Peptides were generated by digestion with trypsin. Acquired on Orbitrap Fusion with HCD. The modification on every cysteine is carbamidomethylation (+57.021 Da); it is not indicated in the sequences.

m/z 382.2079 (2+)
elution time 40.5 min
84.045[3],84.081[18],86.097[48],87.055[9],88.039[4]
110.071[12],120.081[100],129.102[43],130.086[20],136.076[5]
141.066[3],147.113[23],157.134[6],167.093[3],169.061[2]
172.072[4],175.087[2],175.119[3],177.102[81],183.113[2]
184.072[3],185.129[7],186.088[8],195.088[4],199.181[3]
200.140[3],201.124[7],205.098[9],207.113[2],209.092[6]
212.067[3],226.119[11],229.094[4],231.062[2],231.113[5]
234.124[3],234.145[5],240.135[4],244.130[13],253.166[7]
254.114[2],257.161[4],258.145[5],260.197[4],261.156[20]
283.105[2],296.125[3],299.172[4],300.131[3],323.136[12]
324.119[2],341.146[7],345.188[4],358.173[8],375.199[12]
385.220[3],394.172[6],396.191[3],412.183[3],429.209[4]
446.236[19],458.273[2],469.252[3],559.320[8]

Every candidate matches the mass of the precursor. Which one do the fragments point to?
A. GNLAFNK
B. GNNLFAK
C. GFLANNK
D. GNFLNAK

C, GFLANNK. Series b and y, matched ions: 4 for A, 2 for B, 6 for C and 2 for D.

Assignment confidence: 0.98
Assignments:
K-NH3 immonium	84.081
L/I immonium	86.097
N immonium	87.055
F immonium	120.081
y1-H2O	129.102
y1-NH3	130.086
y1	147.113
int(LA-CO)	157.134
a2	177.102
int(LA)	185.129
int(AN)	186.088
b2	205.098
int(NN)	229.094
y2-NH3	244.130
y2	261.156
int(LAN)	299.172
int(ANN)	300.131
y6-NH3(2+)	345.188
y3-NH3	358.173
y3	375.199
y4-NH3	429.209
y4	446.236
y5	559.320